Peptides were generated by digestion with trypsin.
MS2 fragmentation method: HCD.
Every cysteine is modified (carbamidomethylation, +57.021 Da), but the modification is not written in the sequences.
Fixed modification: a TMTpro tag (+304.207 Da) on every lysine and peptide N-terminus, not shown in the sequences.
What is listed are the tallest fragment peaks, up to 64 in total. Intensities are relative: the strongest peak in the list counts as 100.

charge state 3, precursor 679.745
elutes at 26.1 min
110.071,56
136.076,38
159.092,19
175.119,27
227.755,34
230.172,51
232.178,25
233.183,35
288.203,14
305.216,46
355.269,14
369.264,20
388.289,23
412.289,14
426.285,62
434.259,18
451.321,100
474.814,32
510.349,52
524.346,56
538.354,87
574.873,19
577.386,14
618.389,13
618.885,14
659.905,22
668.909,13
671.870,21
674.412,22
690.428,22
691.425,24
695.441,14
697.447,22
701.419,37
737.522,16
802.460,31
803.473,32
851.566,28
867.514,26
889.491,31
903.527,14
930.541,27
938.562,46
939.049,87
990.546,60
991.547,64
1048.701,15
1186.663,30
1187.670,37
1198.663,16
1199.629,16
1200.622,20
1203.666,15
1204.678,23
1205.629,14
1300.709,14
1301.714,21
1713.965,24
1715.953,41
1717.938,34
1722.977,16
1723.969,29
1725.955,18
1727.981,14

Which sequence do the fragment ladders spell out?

The precursor sits at m/z 679.745 with charge 3+, so the neutral mass is 2036.213 Da.

Take water plus a proton (19.018) as the start and read the y series from the C-terminus:
y1 451.321: +432.303 = K(+304.21)
y2 538.354: +87.033 = S
y3 701.419: +163.065 = Y
y4 802.460: +101.041 = T
y5 889.491: +87.031 = S
y6 990.546: +101.055 = T
y8 1186.663: +196.117 = a gap, perhaps P + V
y9 1300.709: +114.046 = N
Delta (MH+ - last y): 736.51 = K(+304.21) with the terminal +304.21

b fragments, read from the N-terminus, starting with one proton (1.007):
b1 737.522: +736.515 = K(+304.21) with the terminal +304.21
b2 851.566: +114.044 = N

Result: KN[gap 196.117]TSTYSK, incomplete where a mass is shown.

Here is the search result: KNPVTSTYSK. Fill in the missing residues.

PV weighs 196.121, for the gap of 196.117.
Whole peptide: calculated 2036.209 Da, measured 2036.213.

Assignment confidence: secure
Peak labels: 136.076 -> immonium Y, 305.216 -> tag ion, 369.264 -> b1^2, 426.285 -> b2^2, 451.321 -> y1, 474.814 -> b3^2, 524.346 -> b4^2, 538.354 -> y2, 574.873 -> b5^2, 618.389 -> b6^2, 618.885 -> b6^2 isotope, 659.905 -> b7-H2O^2, 668.909 -> b7^2, 701.419 -> y3, 737.522 -> b1, 802.460 -> y4, 851.566 -> b2, 889.491 -> y5, 990.546 -> y6, 991.547 -> y6 isotope, 1186.663 -> y8, 1187.670 -> y8 isotope, 1300.709 -> y9, 1301.714 -> y9 isotope